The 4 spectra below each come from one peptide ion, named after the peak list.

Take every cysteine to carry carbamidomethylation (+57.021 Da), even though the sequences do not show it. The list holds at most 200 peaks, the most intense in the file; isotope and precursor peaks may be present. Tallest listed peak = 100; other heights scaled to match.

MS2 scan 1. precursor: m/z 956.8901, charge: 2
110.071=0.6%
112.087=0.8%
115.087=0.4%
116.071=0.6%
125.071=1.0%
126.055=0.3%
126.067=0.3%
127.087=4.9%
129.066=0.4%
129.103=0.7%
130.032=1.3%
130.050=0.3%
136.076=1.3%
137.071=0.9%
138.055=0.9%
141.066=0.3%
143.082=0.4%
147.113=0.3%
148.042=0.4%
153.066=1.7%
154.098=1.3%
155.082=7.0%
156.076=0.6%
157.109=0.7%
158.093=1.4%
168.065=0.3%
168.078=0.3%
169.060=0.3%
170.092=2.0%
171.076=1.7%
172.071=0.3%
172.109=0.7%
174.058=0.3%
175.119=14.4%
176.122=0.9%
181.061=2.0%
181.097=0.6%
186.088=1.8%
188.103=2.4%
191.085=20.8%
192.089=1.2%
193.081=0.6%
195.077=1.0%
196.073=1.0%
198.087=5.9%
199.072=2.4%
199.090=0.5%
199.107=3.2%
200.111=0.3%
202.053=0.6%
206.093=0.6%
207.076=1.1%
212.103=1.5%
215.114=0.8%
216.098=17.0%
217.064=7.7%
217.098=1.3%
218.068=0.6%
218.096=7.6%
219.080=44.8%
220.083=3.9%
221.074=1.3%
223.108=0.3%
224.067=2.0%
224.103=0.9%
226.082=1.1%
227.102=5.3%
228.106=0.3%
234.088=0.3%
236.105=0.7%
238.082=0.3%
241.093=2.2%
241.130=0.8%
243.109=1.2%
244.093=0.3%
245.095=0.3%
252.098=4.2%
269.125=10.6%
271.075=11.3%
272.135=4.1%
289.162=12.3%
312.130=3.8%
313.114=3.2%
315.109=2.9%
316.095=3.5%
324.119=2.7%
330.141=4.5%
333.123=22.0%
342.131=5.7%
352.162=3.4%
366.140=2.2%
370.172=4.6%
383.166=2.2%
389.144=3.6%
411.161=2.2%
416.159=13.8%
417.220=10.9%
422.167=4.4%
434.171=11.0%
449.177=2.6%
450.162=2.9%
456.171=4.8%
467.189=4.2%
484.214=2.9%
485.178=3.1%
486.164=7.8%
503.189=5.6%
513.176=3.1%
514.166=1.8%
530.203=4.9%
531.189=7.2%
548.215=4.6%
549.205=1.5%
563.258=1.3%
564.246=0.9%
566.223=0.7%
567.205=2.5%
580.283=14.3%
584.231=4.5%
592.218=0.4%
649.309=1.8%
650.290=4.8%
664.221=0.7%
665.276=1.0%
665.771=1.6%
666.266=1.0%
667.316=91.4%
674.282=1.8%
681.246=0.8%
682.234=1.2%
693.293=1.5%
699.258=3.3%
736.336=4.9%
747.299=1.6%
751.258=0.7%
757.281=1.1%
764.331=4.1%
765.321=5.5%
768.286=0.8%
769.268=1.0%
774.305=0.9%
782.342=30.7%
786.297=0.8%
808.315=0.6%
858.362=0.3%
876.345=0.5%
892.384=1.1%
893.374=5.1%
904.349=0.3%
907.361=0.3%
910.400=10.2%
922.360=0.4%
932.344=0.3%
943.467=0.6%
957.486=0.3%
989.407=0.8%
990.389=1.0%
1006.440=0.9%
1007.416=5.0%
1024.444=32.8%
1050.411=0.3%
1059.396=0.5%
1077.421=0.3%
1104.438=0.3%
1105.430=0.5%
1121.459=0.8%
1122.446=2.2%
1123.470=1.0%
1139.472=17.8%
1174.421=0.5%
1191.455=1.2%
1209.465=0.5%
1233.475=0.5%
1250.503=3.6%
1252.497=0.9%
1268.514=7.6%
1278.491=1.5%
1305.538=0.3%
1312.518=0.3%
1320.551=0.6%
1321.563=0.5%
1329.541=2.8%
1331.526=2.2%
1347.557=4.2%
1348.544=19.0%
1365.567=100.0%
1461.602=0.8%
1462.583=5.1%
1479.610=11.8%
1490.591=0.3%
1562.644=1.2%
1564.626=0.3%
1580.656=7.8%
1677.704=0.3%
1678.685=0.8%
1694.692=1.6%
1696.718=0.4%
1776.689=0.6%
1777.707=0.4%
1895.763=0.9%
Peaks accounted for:
  112.087 Imm-R-17
  136.076 Imm-Y
  155.082 b2-64
  157.109 y1-18
  158.093 y1-17
  175.119 y1
  176.122 y1 M+1
  186.088 internal AN
  188.103 internal NT-28
  191.085 a2
  192.089 a2 M+1
  198.087 internal NT-18
  199.090 internal NT-18 M+1
  199.107 internal PE-28
  200.111 internal PE-28 M+1
  212.103 internal NP
  215.114 internal NQ-28
  216.098 internal NT
  219.080 b2
  220.083 b2 M+1
  227.102 internal PE
  228.106 internal PE M+1
  243.109 internal NQ
  244.093 internal QN(deam)
  269.125 b3-64
  272.135 y2-17
  289.162 y2
  312.130 internal NTN-18
  315.109 b3-18
  316.095 b3-17
  324.119 internal PED-18
  330.141 internal NTN
  333.123 b3
  342.131 internal PED
  370.172 b4-64
  416.159 b4-18
  417.220 y3
  434.171 b4
  456.171 internal NPED
  484.214 b5-64
  530.203 b5-18
  531.189 b5-17
  548.215 b5
  563.258 y4-17
  580.283 y4
  584.231 internal PEDNQ
  649.309 y5-18
  650.290 y5-17
  667.316 y5
  674.282 y11-18^2
  699.258 internal PEDNQN(deam)
  757.281 b7-17
  764.331 y6-18
  765.321 y6-17
  774.305 b7
  782.342 y6
  892.384 y7-18
  893.374 y7-17
  910.400 y7
  1006.440 y8-18
  1007.416 y8-17
  1024.444 y8
  1121.459 y9-18
  1122.446 y9-17
  1139.472 y9
  1250.503 y10-18
  1268.514 y10
  1347.557 y11-18
  1348.544 y11-17
  1365.567 y11
  1461.602 y12-18
  1462.583 y12-17
  1479.610 y12
  1562.644 y13-18
  1580.656 y13
  1694.692 y14
Best hit: M(ox)ANTNPEDNQN(deam)SYQNR
How sure: 99%
Error: +0.2 ppm; Species: Spodoptera frugiperda

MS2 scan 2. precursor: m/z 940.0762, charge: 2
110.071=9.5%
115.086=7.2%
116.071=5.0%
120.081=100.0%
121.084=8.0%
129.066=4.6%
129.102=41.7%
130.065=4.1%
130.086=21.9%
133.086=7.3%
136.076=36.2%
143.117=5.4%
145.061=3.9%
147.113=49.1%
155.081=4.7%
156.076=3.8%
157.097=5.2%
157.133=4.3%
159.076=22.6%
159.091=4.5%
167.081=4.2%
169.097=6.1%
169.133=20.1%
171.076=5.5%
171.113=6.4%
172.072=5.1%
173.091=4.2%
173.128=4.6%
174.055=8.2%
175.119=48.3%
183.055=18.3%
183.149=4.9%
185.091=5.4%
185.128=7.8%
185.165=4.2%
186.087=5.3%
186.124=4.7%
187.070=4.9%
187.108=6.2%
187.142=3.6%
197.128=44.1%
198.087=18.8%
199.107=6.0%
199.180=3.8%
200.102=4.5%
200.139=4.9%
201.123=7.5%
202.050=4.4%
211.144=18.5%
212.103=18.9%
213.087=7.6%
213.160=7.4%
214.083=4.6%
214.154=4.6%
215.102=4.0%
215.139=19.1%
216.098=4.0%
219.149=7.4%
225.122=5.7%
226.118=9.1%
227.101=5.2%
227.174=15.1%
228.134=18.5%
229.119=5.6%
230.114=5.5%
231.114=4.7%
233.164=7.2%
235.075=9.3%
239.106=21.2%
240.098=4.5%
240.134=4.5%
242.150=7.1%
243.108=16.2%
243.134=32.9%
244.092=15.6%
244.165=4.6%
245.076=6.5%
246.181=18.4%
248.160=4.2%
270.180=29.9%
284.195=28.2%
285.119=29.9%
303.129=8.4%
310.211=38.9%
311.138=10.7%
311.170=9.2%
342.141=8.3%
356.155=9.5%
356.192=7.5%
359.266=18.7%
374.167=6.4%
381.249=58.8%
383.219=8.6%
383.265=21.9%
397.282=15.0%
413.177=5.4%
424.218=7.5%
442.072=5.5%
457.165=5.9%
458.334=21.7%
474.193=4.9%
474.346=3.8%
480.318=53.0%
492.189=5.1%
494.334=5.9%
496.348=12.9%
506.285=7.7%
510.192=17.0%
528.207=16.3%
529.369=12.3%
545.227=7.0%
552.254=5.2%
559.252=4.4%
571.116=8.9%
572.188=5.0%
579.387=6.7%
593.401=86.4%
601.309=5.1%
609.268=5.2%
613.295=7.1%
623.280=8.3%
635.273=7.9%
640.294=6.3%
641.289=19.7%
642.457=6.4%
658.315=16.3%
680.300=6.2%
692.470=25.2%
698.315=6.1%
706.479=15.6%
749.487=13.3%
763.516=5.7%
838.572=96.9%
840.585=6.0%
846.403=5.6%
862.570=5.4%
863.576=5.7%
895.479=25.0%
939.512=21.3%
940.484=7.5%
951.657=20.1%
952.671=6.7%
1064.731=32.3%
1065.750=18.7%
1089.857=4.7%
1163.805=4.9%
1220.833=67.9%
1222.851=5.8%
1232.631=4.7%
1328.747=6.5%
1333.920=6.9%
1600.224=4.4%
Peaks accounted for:
  129.102 y1-18
  130.086 y1-17
  147.113 y1
  159.076 b2
  198.087 b3-18
  216.098 b3
  243.108 internal AGN
  246.181 y2
  270.180 internal LGV
  284.195 internal VIA
  285.119 b4-18
  303.129 b4
  310.211 internal IPV
  356.155 b5-18
  356.192 internal AGNL
  359.266 y3
  374.167 b5
  381.249 internal PVIA
  383.265 internal LGVL
  397.282 internal IAVL
  413.177 b6-18
  458.334 y4
  480.318 internal PVIAV
  528.207 b7-17
  529.369 y5
  545.227 b7
  593.401 internal PVIAVL
  641.289 b8-17
  642.457 y6
  658.315 b8
  698.315 b9-17
  838.572 y8
  951.657 y9
  1163.805 y11
  1220.833 y12
  1333.920 y13
Best hit: ASGSAGNLGVLIPVIAVLVK at M+1
How sure: 99%

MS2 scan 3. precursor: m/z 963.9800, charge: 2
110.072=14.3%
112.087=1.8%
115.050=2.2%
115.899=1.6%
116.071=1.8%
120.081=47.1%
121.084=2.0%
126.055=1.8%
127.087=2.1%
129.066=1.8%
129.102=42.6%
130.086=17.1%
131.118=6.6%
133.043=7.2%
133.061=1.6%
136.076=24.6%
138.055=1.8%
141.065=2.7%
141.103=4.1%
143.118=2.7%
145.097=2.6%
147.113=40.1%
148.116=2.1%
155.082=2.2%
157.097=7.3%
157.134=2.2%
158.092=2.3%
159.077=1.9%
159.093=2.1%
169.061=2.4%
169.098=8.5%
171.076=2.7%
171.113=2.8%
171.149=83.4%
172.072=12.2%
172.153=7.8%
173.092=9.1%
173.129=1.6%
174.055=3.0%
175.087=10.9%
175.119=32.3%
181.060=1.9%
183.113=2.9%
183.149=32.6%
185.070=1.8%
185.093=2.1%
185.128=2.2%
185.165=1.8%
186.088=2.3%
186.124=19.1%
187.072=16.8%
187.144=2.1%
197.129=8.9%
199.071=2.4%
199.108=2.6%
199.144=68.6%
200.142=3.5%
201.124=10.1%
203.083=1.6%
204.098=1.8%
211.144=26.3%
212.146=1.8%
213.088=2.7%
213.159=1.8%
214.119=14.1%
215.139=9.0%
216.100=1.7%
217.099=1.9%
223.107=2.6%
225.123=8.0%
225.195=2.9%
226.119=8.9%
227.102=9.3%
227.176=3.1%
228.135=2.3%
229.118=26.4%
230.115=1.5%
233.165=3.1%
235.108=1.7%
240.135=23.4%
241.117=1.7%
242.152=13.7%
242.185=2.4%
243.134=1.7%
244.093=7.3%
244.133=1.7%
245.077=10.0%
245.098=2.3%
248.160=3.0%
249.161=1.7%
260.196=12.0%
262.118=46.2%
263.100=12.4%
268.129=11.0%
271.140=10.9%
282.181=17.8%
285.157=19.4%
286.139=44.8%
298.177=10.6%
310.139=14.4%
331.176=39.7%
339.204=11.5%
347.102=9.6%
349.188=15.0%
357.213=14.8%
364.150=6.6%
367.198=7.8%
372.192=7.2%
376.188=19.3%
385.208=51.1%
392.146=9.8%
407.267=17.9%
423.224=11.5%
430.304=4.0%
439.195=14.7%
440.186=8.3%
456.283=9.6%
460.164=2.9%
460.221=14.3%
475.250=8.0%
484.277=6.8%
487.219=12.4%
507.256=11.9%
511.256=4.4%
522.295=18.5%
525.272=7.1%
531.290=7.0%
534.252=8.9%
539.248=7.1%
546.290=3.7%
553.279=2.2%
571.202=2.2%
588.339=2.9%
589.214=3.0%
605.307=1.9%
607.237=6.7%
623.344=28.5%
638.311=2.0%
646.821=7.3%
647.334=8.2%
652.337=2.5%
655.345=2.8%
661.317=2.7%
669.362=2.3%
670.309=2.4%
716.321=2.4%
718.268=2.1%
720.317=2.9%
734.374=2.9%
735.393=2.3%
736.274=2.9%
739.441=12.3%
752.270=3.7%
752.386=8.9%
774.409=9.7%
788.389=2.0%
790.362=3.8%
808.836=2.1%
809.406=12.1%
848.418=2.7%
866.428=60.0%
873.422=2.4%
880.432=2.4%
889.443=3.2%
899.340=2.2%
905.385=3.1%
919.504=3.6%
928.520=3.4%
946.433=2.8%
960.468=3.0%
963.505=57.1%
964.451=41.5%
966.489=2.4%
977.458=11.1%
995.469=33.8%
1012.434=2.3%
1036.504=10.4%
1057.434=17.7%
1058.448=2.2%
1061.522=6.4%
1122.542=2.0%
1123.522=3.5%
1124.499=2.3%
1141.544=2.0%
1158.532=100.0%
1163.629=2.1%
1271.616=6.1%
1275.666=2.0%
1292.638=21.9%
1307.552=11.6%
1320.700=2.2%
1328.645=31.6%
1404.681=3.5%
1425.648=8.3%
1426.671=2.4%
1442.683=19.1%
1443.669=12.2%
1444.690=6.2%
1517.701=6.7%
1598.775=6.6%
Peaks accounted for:
  115.050 internal GG
  120.081 Imm-F
  121.084 Imm-F M+1
  129.102 y1-18
  130.086 y1-17
  136.076 Imm-Y
  143.118 internal GI-28
  147.113 y1
  148.116 y1 M+1
  157.097 internal GV
  159.077 internal EG-28
  169.061 internal EG-18
  171.113 internal GI
  171.149 a2
  172.072 internal NG
  172.153 a2 M+1
  186.124 internal VN-28
  187.072 internal EG
  199.144 b2
  201.124 internal VE-28
  214.119 internal VN
  229.118 internal VE
  242.185 y2-18
  244.093 internal EGG
  245.098 internal EGG M+1
  260.196 y2
  268.129 internal VEG-18
  271.140 internal GVN
  285.157 internal NGI
  286.139 internal VEG
  357.213 a4
  364.150 internal TDF
  367.198 b4-18
  376.188 internal DFI
  385.208 b4
  407.267 y3
  456.283 a5
  484.277 b5
  522.295 y4
  623.344 y5
  638.311 b7-17
  655.345 b7
  734.374 y6-18
  752.386 y6
  809.406 y7
  848.418 y8-18
  866.428 y8
  977.458 y9-18
  995.469 y9
  1158.532 y10
  1271.616 y11
  1328.645 y12
  1404.681 b14
  1425.648 y13-17
  1442.683 y13
  1598.775 y15
Best hit: VVEGVNGIYEGGETDFIK at M+1
How sure: 99%
Species: Spodoptera frugiperda

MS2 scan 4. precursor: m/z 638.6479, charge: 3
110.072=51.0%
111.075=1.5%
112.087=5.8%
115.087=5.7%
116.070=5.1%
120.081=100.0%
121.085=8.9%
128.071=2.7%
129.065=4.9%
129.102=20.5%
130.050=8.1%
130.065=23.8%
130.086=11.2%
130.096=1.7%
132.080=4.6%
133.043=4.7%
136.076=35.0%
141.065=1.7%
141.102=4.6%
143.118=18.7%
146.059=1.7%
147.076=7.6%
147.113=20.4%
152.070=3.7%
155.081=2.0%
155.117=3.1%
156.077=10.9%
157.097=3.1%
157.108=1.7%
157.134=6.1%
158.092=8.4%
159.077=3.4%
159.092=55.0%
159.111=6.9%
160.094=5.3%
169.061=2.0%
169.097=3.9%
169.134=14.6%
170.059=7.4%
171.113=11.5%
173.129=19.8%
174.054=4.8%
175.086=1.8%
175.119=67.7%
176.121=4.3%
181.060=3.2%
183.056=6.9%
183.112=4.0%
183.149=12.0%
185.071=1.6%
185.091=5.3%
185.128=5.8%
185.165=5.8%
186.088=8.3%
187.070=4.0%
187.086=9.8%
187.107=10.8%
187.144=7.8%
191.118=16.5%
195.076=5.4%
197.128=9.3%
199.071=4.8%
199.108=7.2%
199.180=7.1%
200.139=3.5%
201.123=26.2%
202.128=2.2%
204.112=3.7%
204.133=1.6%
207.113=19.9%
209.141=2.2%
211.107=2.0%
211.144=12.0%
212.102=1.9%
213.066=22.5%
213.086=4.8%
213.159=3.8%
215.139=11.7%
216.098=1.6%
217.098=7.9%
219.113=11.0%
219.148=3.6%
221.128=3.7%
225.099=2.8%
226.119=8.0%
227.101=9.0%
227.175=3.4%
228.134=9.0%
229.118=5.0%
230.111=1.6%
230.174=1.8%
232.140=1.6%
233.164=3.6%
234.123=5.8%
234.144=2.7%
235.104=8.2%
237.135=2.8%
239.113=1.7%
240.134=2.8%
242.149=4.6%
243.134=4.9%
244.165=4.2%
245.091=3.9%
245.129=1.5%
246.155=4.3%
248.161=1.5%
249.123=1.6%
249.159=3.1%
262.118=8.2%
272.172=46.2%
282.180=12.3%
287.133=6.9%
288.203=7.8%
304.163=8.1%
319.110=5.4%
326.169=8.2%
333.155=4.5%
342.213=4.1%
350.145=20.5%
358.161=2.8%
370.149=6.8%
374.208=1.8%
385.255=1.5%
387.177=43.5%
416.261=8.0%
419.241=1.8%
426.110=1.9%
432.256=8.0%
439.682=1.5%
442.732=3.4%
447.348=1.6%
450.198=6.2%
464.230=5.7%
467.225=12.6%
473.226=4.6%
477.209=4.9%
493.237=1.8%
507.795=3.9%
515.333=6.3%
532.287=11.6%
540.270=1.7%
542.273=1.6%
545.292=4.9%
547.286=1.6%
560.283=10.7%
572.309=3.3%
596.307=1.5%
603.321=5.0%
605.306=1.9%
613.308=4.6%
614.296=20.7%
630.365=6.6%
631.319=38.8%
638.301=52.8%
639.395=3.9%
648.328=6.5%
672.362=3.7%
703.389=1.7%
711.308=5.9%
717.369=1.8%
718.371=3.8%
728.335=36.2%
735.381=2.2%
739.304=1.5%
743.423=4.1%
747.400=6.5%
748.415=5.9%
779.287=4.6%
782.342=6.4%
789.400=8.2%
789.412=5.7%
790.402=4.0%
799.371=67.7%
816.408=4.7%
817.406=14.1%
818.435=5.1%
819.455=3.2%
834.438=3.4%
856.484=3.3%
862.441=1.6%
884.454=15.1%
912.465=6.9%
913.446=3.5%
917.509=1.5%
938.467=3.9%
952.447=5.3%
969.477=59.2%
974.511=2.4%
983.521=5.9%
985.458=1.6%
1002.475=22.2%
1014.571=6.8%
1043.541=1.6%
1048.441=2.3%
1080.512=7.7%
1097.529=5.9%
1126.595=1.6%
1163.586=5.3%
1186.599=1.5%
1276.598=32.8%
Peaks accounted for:
  110.072 Imm-H
  111.075 Imm-H M+1
  112.087 Imm-R-17
  120.081 Imm-F
  121.085 Imm-F M+1
  136.076 Imm-Y
  143.118 internal GL-28
  157.108 y1-18
  157.134 internal LA-28
  158.092 y1-17
  159.092 Imm-W
  160.094 Imm-W M+1
  171.113 internal GL
  175.119 y1
  176.121 y1 M+1
  183.149 internal PL-28
  185.091 a2
  185.128 internal LA
  186.088 internal QG
  195.076 b2-18
  211.144 internal PL
  213.086 b2
  234.123 internal NF-28
  242.149 internal GLA
  262.118 internal NF
  282.180 internal PLA
  287.133 y2-17
  304.163 y2
  333.155 internal ANF
  350.145 b3
  419.241 internal HPLA
  450.198 y3-17
  464.230 b8-18^2
  467.225 y3
  473.226 b8^2
  493.237 b9-17^2
  532.287 a5
  540.270 y9-18^2
  542.273 b5-18
  560.283 b5
  603.321 a6
  613.308 b6-18
  614.296 y4
  631.319 b6
  711.308 y5-17
  728.335 y5
  782.342 y6-17
  789.400 a7
  790.402 a7 M+1
  799.371 y6
  817.406 b7
  912.465 y7
  952.447 y8-17
  969.477 y8
  985.458 b9-17
  1002.475 b9
  1080.512 y9-17
  1097.529 y9
  1186.599 b11
Best hit: PDHPLAWQGLANFYER
How sure: 99%
Error: -0.1 ppm

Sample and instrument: Organisms in this study: Spodoptera frugiperda and Trichoplusia ni. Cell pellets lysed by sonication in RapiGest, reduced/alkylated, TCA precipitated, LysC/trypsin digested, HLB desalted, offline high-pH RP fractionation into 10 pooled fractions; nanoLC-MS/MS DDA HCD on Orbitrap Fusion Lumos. Proteolysis: trypsin. Processing: isotope clusters collapsed and converted to charge 1; other peaks left as measured.